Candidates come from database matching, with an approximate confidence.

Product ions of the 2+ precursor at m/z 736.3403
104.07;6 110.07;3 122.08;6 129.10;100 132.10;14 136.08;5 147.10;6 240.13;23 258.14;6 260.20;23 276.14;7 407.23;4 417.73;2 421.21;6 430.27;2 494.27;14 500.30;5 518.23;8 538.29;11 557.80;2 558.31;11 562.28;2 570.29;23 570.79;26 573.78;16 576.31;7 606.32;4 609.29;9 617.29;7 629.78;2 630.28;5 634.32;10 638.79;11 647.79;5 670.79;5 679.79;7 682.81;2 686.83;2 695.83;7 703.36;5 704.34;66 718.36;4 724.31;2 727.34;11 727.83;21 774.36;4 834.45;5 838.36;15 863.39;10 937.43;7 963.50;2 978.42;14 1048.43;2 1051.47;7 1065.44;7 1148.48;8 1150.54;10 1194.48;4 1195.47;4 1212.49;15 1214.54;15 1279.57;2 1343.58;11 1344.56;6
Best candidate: KEYNVNDDSM[+15.9949]KL
Posterior probability: 99%
Calculated mass: 1470.6661 Da
Precursor mass error: -0.0 ppm
Backbone bonds with an ion: 11 of 11
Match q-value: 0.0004
Taxon: Homo sapiens
Neutral mass: 1470.666 Da
Fragment annotation:
132.10,y1
136.08,imm. Y
240.13,b2-H2O
258.14,b2
260.20,y2
276.14,internal M[+15.9949]K
407.23,y3
421.21,b3
430.27,y4-CH4SO
494.27,y4
518.23,b4-NH3
606.32,a5
609.29,y5
617.29,b5-NH3
634.32,b5
670.79,b11(2+)
704.34,p-CH4SO(2+)
724.31,y6
727.34,p-H2O(2+)
727.83,p-NH3(2+)
774.36,y7-CH4SO
838.36,y7
863.39,b7
937.43,y8
978.42,b8
1048.43,b9-NH3
1051.47,y9
1065.44,b9
1148.48,b10-CH4SO
1150.54,y10-CH4SO
1194.48,b10-H2O
1195.47,b10-NH3
1212.49,b10
1214.54,y10
1279.57,y11-CH4SO
1343.58,y11

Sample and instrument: Derived from Homo sapiens. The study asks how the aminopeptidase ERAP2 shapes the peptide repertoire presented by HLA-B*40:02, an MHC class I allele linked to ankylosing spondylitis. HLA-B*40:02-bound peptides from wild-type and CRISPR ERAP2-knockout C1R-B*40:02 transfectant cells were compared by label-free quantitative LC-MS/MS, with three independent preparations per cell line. The peptides under study were measured in the absence of a protease digestion step. Note that the data were acquired on Q Exactive with HCD fragmentation.